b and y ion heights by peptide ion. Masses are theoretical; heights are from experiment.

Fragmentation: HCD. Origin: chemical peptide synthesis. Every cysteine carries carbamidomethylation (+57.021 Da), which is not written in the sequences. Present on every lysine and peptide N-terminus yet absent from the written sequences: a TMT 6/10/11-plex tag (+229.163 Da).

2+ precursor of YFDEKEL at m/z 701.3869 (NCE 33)
(393.234) 58 (b(1)+)
(540.302) 17 (b(2)+)
(571.318) 18 (b(5)++)
(618.402) 28 (y(3)+)
(635.840) 62 (b(6)++)
(655.329) 100 (b(3)+)
(747.445) 73 (y(4)+)
(784.371) 22 (b(4)+)
(862.472) 16 (y(5)+)
(1009.540) 31 (y(6)+)

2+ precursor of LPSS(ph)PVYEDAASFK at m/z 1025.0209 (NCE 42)
(343.254) 100 (b(1)+)
(376.276) 42 (y(1)+)
(440.307) 8 (b(2)+)
(523.344) 21 (y(2)+)
(527.339) 8 (b(3)+)
(610.376) 27 (y(3)+)
(681.413) 17 (y(4)+)
(752.450) 29 (y(5)+)
(867.477) 11 (y(6)+)
(996.520) 8 (y(7)+)
(1159.583) 6 (y(8)+)
(1258.652) 2 (y(9)+)
(1355.704) 3 (y(10)+)

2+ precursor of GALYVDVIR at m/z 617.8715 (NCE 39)
(175.119) 68 (y(1)+)
(287.192) 12 (b(1)+)
(288.203) 8 (y(2)+)
(358.229) 22 (b(2)+)
(387.271) 97 (y(3)+)
(471.313) 36 (b(3)+)
(502.298) 5 (y(4)+)
(601.367) 4 (y(5)+)
(634.376) 47 (b(4)+)
(733.445) 12 (b(5)+)
(764.430) 7 (y(6)+)
(848.472) 100 (b(6)+)
(877.514) 6 (y(7)+)
(947.540) 18 (b(7)+)
(948.551) 12 (y(8)+)

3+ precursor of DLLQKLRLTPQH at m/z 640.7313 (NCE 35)
(156.077) 100 (y(1)+)
(345.197) 18 (b(1)+)
(381.188) 13 (y(3)+)
(458.281) 6 (b(2)+)
(482.236) 3 (y(4)+)
(528.845) 4 (b(5)++)
(571.365) 6 (b(3)+)
(585.387) 4 (b(6)++)
(611.385) 3 (y(8)++)
(663.437) 6 (b(7)++)
(699.424) 3 (b(4)+)
(719.979) 6 (b(8)++)
(770.503) 10 (b(9)++)
(788.498) 8 (y(11)++)
(819.029) 3 (b(10)++)
(883.059) 64 (b(11)++)

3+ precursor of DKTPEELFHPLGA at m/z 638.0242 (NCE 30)
(260.160) 6 (y(3)+)
(345.197) 4 (b(1)+)
(351.731) 2 (b(2)++)
(357.213) 70 (y(4)+)
(402.255) 6 (b(3)++)
(494.272) 2 (y(5)+)
(515.303) 5 (b(5)++)
(579.824) 23 (b(6)++)
(636.366) 56 (b(7)++)
(641.341) 1 (y(6)+)
(709.900) 100 (b(8)++)
(778.430) 54 (b(9)++)
(784.438) 1 (y(12)++)
(803.503) 1 (b(3)+)
(1158.641) 1 (b(6)+)
(1271.725) 2 (b(7)+)
(1418.793) 7 (b(8)+)

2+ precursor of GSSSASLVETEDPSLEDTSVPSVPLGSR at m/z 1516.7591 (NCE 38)
(175.119) 12 (y(1)+)
(287.192) 13 (b(1)+)
(319.172) 7 (y(3)+)
(374.224) 14 (b(2)+)
(432.257) 4 (y(4)+)
(461.256) 18 (b(3)+)
(529.309) 84 (y(5)+)
(548.288) 34 (b(4)+)
(619.325) 49 (b(5)+)
(628.378) 9 (y(6)+)
(706.357) 82 (b(6)+)
(715.410) 6 (y(7)+)
(812.462) 100 (y(8)+)
(819.441) 79 (b(7)+)
(911.531) 11 (y(9)+)
(918.509) 66 (b(8)+)
(998.563) 13 (y(10)+)
(1047.552) 44 (b(9)+)
(1099.611) 71 (y(11)+)
(1148.600) 15 (b(10)+)
(1214.638) 14 (y(12)+)
(1277.642) 15 (b(11)+)
(1343.680) 5 (y(13)+)
(1392.669) 63 (b(12)+)
(1576.754) 3 (b(14)+)
(1640.849) 50 (y(16)+)
(1755.876) 3 (y(17)+)

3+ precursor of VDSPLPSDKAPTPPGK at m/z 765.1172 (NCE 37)
(265.679) 3 (y(3)++)
(314.205) 9 (y(4)++)
(329.239) 11 (b(1)+)
(376.276) 7 (y(1)+)
(433.297) 5 (y(2)+)
(444.266) 39 (b(2)+)
(530.350) 18 (y(3)+)
(531.298) 13 (b(3)+)
(627.403) 100 (y(4)+)
(684.916) 2 (y(9)++)
(699.406) 21 (b(9)++)
(728.432) 8 (y(10)++)
(734.924) 25 (b(10)++)
(741.434) 17 (b(5)+)
(776.959) 18 (y(11)++)
(783.451) 3 (b(11)++)
(825.503) 24 (y(6)+)
(833.501) 2 (y(12)++)
(833.974) 11 (b(12)++)
(882.027) 6 (y(13)++)
(896.540) 6 (y(7)+)
(925.543) 10 (y(14)++)
(983.057) 4 (y(15)++)
(1040.546) 15 (b(8)+)
(1397.804) 2 (b(9)+)
(1468.841) 1 (b(10)+)
(1552.910) 1 (y(11)+)

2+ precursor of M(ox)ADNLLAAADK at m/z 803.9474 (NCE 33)
(376.276) 100 (y(1)+)
(377.206) 11 (b(1)+)
(448.243) 3 (b(2)+)
(491.303) 15 (y(2)+)
(562.340) 17 (y(3)+)
(563.270) 10 (b(3)+)
(633.377) 22 (y(4)+)
(677.313) 5 (b(4)+)
(704.414) 27 (y(5)+)
(790.397) 6 (b(5)+)
(817.498) 16 (y(6)+)
(903.481) 5 (b(6)+)
(930.582) 4 (y(7)+)
(974.518) 3 (b(7)+)
(1044.625) 13 (y(8)+)
(1116.592) 1 (b(9)+)
(1159.652) 4 (y(9)+)
(1230.689) 6 (y(10)+)

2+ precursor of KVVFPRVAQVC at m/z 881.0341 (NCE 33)
(179.048) 47 (y(1)+)
(278.117) 13 (y(2)+)
(587.428) 68 (b(1)+)
(593.397) 25 (b(6)++)
(678.450) 20 (b(8)++)
(686.497) 30 (b(2)+)
(742.479) 100 (b(9)++)
(785.565) 22 (b(3)+)
(792.013) 75 (b(10)++)
(829.435) 30 (y(7)+)
(932.633) 37 (b(4)+)
(976.503) 24 (y(8)+)
(1075.572) 25 (y(9)+)
(1174.640) 41 (y(10)+)

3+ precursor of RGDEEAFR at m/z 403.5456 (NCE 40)
(175.119) 100 (y(1)+)
(193.639) 6 (b(1)++)
(279.664) 35 (b(3)++)
(322.187) 11 (y(2)+)
(344.185) 13 (b(4)++)
(393.224) 23 (y(3)+)
(408.706) 18 (b(5)++)
(444.225) 4 (b(6)++)
(522.267) 9 (y(4)+)
(558.320) 4 (b(3)+)
(651.310) 10 (y(5)+)
(816.405) 5 (b(5)+)
(823.358) 6 (y(7)+)

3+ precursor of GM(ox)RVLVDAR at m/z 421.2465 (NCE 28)
(175.119) 5 (y(1)+)
(246.156) 100 (y(2)+)
(295.668) 3 (b(3)++)
(361.183) 2 (y(3)+)
(414.756) 1 (y(7)++)
(460.251) 3 (y(4)+)
(508.792) 76 (b(7)++)
(544.310) 2 (b(8)++)
(573.336) 3 (y(5)+)
(672.404) 2 (y(6)+)

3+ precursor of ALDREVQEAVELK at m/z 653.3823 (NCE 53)
(301.207) 93 (b(1)+)
(343.213) 20 (b(4)++)
(376.276) 73 (y(1)+)
(407.735) 14 (b(5)++)
(414.291) 52 (b(2)+)
(457.269) 7 (b(6)++)
(489.360) 38 (y(2)+)
(521.298) 14 (b(7)++)
(529.318) 100 (b(3)+)
(585.819) 26 (b(8)++)
(618.402) 13 (y(3)+)
(621.338) 10 (b(9)++)
(717.471) 6 (y(4)+)
(788.508) 3 (y(5)+)
(814.462) 3 (b(5)+)

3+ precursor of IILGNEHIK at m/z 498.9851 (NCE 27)
(313.713) 46 (y(3)++)
(343.254) 4 (b(1)+)
(376.276) 72 (y(1)+)
(378.234) 6 (y(4)++)
(456.338) 7 (b(2)+)
(463.766) 5 (y(6)++)
(489.360) 72 (y(2)+)
(503.798) 100 (b(7)++)
(520.309) 3 (y(7)++)
(560.340) 20 (b(8)++)
(569.422) 7 (b(3)+)
(576.851) 4 (y(8)++)
(626.419) 19 (y(3)+)
(740.487) 15 (b(5)+)
(869.529) 34 (b(6)+)